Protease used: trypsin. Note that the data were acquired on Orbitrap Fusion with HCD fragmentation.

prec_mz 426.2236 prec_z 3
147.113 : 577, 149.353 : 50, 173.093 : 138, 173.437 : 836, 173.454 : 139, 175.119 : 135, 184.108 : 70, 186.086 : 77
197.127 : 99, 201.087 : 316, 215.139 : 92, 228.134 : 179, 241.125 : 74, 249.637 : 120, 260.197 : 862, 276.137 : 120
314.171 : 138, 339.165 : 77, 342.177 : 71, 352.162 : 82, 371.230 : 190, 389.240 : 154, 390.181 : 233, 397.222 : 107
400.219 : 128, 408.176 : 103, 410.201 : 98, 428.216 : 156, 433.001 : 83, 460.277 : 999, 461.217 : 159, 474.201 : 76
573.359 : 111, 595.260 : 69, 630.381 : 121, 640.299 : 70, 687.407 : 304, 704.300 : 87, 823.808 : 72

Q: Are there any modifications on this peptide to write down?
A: Yes, it has oxidation on M1.

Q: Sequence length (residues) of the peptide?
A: It has 12 residues.

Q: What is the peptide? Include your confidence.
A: M[Oxidation]KNAEGGIAELK
Reliability: firm, 99%
Close rivals: none

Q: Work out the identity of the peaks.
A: 147.11 = y1, 173.09 = int(AE-CO), 186.09 = int(NA), 201.09 = int(AE), 228.13 = int(GGI), 260.20 = y2, 276.14 = b2, 314.17 = int(IAE), 371.23 = y3-H2O, 389.24 = y3, 390.18 = b3, 397.22 = b4-CH4SO, 400.22 = y8-NH3 2+, 460.28 = y4, 461.22 = b4, 573.36 = y5, 630.38 = y6, 687.41 = y7, 704.30 = b7

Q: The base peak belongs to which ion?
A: mz=460.277; ion=y4; description=the last 4 residues (AELK), charge 1+

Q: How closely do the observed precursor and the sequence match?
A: Using the theoretical m/z of 426.2237, one obtains an error of -0.2 ppm.